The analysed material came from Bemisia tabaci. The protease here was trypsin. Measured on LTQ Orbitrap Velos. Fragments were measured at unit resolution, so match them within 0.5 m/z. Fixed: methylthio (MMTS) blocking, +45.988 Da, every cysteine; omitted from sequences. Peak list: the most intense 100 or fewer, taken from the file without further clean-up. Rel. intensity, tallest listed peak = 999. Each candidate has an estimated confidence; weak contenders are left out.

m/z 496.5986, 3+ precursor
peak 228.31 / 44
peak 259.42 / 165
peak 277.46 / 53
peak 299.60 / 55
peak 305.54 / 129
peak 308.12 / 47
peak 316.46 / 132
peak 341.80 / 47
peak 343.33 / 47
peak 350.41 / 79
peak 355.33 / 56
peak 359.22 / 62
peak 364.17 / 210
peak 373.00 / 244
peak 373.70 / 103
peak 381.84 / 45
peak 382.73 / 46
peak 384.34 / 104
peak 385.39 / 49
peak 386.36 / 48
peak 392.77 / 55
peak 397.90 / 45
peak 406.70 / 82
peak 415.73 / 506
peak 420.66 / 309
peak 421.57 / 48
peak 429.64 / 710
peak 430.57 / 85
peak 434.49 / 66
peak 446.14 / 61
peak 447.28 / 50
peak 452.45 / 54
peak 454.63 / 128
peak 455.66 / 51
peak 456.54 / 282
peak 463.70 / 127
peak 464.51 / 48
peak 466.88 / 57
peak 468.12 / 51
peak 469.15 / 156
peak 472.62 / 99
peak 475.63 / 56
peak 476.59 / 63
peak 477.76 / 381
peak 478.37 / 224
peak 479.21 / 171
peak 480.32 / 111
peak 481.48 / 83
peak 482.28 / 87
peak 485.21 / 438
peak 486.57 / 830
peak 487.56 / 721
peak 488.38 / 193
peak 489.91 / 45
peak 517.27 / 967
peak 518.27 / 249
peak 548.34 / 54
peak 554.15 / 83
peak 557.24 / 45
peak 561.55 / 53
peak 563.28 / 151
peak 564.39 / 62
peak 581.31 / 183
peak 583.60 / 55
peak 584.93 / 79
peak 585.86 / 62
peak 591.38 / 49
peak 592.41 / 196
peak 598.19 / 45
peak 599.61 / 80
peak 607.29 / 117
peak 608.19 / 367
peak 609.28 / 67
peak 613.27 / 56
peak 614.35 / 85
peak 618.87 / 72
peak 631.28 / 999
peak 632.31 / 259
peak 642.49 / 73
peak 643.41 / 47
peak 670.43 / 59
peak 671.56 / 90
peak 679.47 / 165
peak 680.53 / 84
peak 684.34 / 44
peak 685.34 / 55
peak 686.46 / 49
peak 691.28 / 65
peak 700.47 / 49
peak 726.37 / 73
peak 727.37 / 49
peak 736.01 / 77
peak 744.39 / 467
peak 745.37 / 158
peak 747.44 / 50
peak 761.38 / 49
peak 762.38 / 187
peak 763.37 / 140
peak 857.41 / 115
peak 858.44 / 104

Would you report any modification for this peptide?
No, none to report.

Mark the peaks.
631.28: y_6 | 517.27: y_5 | 486.57: b_8^2 | 429.64: b_7^2 | 744.39: y_7 or b_6 | 632.31: y_6+i | 518.27: y_5+i | 373.00: b_6^2 or y_7^2 | 592.41: b_10^2 | 581.31: b_5 | 563.28: b_5-H2O | 316.46: y_6^2 | 857.41: b_7 | 671.56: b_12^2 or y_12-H2O^2

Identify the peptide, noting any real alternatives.
- KHTLTYINPDTGK (high, 99%)

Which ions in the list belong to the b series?
b5, b7, b8 and b10.

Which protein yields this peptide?
Succinate dehydrogenase [ubiquinone] flavoprotein subunit, mitochondrial (BEMITA_LOCUS4315, A0A9P0A647), residues 670 to 682 (not unique: other genes encoding it, 1).